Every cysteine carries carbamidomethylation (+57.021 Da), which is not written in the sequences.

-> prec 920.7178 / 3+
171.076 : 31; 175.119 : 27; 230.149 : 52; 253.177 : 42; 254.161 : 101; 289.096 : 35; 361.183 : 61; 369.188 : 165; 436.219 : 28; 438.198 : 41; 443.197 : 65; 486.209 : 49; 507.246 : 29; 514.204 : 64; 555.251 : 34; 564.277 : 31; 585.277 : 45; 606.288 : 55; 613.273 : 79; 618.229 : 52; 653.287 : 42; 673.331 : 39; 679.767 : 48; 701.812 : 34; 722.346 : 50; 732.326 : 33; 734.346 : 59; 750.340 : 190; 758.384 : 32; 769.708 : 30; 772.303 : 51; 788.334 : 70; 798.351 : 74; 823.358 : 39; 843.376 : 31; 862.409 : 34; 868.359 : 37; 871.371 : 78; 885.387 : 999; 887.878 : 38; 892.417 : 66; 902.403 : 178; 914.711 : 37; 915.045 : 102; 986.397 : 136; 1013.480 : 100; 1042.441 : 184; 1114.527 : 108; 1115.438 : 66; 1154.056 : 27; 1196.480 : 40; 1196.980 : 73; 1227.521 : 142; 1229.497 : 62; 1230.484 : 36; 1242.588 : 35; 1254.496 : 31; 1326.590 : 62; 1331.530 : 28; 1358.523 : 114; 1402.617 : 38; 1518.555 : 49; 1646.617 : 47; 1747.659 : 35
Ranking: {"RPDGEGCVDENECQTKPGICEN(-17.03)GR": "fair, 70%"}
Annotated peaks:
171.076 : 31 "none"; 175.119 : 27 "y1"; 230.149 : 52 "internal TK"; 253.177 : 42 "none"; 254.161 : 101 "b2"; 289.096 : 35 "internal CQ"; 361.183 : 61 "none"; 369.188 : 165 "b3"; 436.219 : 28 "none"; 438.198 : 41 "none"; 443.197 : 65 "y8^2"; 486.209 : 49 "none"; 507.246 : 29 "y9^2"; 514.204 : 64 "none"; 555.251 : 34 "b5"; 564.277 : 31 "none"; 585.277 : 45 "none"; 606.288 : 55 "none"; 613.273 : 79 "none"; 618.229 : 52 "y5"; 653.287 : 42 "none"; 673.331 : 39 "none"; 679.767 : 48 "b12^2"; 701.812 : 34 "y12^2"; 722.346 : 50 "none"; 732.326 : 33 "none"; 734.346 : 59 "none"; 750.340 : 190 "none"; 758.384 : 32 "none"; 769.708 : 30 "none"; 772.303 : 51 "b7"; 788.334 : 70 "y7"; 798.351 : 74 "none"; 823.358 : 39 "y14^2"; 843.376 : 31 "a8"; 862.409 : 34 "none"; 868.359 : 37 "y8-17"; 871.371 : 78 "b8"; 885.387 : 999 "y8"; 887.878 : 38 "y15^2"; 892.417 : 66 "none"; 902.403 : 178 "none"; 914.711 : 37 "precursor-18^3"; 915.045 : 102 "precursor-17^3"; 986.397 : 136 "b9"; 1013.480 : 100 "y9"; 1042.441 : 184 "none"; 1114.527 : 108 "y10"; 1115.438 : 66 "b10"; 1154.056 : 27 "none"; 1196.480 : 40 "y21^2"; 1196.980 : 73 "y21^2 isotope"; 1227.521 : 142 "none"; 1229.497 : 62 "none"; 1230.484 : 36 "none"; 1242.588 : 35 "y11"; 1254.496 : 31 "none"; 1326.590 : 62 "none"; 1331.530 : 28 "none"; 1358.523 : 114 "b12"; 1402.617 : 38 "y12"; 1518.555 : 49 "b13"; 1646.617 : 47 "b14"; 1747.659 : 35 "b15"

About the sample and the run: Species: Homo sapiens. enzyme=trypsin. Spectra from Orbitrap Fusion Lumos, fragmentation method HCD.